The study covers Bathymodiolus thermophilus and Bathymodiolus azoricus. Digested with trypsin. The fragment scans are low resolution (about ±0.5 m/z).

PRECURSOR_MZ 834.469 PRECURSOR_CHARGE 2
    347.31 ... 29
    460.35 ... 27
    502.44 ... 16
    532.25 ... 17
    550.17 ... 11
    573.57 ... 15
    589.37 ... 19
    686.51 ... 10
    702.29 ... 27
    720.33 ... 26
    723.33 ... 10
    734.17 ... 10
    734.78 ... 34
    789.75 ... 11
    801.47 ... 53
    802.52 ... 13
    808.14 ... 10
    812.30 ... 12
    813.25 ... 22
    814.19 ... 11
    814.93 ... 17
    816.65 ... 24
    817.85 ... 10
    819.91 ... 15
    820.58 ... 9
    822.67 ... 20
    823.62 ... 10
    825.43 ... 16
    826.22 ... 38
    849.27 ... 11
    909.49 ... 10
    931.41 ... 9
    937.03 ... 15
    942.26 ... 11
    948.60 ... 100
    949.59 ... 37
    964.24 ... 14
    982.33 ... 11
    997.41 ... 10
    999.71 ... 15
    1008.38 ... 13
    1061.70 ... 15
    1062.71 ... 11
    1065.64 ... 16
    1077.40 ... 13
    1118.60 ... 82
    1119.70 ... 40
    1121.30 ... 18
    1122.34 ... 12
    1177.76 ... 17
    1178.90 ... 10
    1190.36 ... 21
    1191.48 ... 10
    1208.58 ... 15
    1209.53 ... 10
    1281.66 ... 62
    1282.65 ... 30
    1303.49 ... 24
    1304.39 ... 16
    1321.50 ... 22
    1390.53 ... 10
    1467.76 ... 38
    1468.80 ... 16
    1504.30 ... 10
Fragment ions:
347.31 → y3 +SIK
460.35 → y4 +L
573.57 → y5 +I
686.51 → y6 +L
801.47 → y7 +D
948.60 → y8 +F
1061.70 → y9 +I
1118.60 → y10 +G
1281.66 → y11 +Y
1467.76 → y13 +GE
734.78 → y13++
550.17 → b5
720.33 → b7 +GI
982.33 → b9 +FD
1208.58 → b11 +LI
1321.50 → b12 +L
532.25 → b5-H2O
589.37 → b6-H2O
702.29 → b7-H2O
849.27 → b8-H2O
1077.40 → b10-H2O
825.43 → precursor-H2O++
802.52 → y7 isotope
949.59 → y8 isotope
1062.71 → y9 isotope
1119.70 → y10 isotope
1209.53 → b11 isotope
1282.65 → y11 isotope
1468.80 → y13 isotope
Ranked matches:
#1 TVGEYGIFDLILSIK (99%)
PTMs: none
Elemental formula: C79H126N16O23
Neutral mass: 1666.923 Da
Stretches of unproven order: T1-V2, G3-E4, S13-K15